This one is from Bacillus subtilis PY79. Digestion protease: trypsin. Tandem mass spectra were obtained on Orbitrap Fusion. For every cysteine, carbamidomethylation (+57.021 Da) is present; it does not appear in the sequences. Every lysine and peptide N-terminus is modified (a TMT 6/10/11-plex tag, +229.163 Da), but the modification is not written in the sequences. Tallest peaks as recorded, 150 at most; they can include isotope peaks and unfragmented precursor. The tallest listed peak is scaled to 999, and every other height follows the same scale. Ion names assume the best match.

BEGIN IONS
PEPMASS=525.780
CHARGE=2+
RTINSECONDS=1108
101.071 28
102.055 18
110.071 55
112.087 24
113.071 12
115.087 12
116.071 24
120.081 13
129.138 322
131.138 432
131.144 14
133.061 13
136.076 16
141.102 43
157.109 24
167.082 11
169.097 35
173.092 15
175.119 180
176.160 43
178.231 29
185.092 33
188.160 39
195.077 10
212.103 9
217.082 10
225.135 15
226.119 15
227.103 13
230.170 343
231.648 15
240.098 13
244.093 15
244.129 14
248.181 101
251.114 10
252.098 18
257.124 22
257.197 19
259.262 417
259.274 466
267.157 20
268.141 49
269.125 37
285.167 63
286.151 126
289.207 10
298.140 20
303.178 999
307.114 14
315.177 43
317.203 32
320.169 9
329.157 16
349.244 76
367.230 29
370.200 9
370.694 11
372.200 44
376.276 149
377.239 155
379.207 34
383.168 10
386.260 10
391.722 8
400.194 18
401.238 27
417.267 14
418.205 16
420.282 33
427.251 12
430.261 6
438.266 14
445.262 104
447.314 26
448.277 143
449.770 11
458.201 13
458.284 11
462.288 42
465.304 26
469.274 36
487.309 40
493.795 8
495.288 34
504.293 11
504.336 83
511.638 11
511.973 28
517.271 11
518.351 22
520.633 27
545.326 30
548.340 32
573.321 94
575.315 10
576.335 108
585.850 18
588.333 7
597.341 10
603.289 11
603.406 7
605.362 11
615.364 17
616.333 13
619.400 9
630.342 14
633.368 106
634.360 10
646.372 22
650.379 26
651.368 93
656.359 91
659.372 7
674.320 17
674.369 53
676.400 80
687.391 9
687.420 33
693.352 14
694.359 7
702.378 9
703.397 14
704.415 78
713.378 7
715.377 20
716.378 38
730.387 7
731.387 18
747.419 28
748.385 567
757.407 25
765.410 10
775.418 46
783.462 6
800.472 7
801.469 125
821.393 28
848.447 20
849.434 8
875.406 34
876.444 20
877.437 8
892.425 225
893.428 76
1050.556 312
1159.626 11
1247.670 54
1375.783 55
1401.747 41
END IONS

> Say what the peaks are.
ion	m/z
y1 +R	175.12
y2 +Q	303.18
y3 +N(+0.98)	418.21
y5 +QG	603.29
y6 +A	674.32
b1 +F	377.24
b2 +A	448.28
b3 +Q	576.34
b5 +GN(+0.98)	748.39
b6 +Q	876.44
y1-H2O	157.11
y2-H2O	285.17
y2-NH3	286.15
y3-H2O	400.19
y4-NH3	458.20
b4-NH3	616.33
a1	349.24
a2	420.28
a3	548.34
a6	848.45
p-NH3++	517.27
p	1050.56
internal-AQG	257.12
imm. Q	101.07
imm. R-NH3	112.09
imm. F	120.08
tag ion	230.17
reporter ion	129.14
reporter ion	131.14
reporter ion	131.14

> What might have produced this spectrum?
{"FAQGN(+0.98)QR": "confident"}